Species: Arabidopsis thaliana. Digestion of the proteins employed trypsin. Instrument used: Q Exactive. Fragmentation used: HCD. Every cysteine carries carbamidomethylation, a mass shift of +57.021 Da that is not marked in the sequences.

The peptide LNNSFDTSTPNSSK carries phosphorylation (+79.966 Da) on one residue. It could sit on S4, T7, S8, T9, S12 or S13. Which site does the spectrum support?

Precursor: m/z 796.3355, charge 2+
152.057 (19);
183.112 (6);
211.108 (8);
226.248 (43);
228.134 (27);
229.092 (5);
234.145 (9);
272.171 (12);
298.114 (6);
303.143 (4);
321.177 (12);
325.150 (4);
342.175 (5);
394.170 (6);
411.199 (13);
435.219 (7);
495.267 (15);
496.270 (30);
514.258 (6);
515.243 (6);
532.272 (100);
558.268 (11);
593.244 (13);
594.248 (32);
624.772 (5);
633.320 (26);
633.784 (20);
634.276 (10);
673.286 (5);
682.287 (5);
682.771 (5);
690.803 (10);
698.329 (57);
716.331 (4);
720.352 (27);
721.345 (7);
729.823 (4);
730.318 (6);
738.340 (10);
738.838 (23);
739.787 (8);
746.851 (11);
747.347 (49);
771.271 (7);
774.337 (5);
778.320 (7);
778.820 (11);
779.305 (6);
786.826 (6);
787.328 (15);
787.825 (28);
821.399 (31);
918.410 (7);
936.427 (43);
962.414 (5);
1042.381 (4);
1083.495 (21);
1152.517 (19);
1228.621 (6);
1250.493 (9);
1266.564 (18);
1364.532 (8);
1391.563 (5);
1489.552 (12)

Evidence: y8 at 821.399, y9 at 936.427 and y10 at 1083.495. Fits S4. Does not fit T7. Evidence: y7 at 720.352, y8 at 821.399 and y9 at 936.427. Fits S4. Does not fit S8. Fits S4, not T9: y7 at 720.352, y8 at 821.399 and y9 at 936.427. S4 bears the modification, and the peptide is LNNS[Phospho]FDTSTPNSSK.

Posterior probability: 99%
Interpreted peaks: 234.145 (y2), 321.177 (y3), 435.219 (y4), 532.272 (y5), 633.320 (y6), 720.352 (y7), 821.399 (y8), 411.199 (y8^2+), 936.427 (y9), 1083.495 (y10), 1250.493 (y11), 1364.532 (y12), 682.771 (y12^2+), 739.787 (y13^2+), 228.134 (b2), 342.175 (b3), 771.271 (b6), 514.258 (y5-H2O), 515.243 (y5-NH3), 918.410 (y9-H2O), 1152.517 (y11-H3PO4), 1266.564 (y12-H3PO4), 633.784 (y12-H3PO4^2+), 690.803 (y13-H3PO4^2+), 211.108 (b2-NH3), 325.150 (b3-NH3), 558.268 (b5-H3PO4), 774.337 (b7-H3PO4), 962.414 (b9-H3PO4), 1042.381 (b9-H2O), 747.347 (precursor-H3PO4^2+), 787.328 (precursor-H2O^2+), 787.825 (precursor-NH3^2+), 229.092 (internal NN)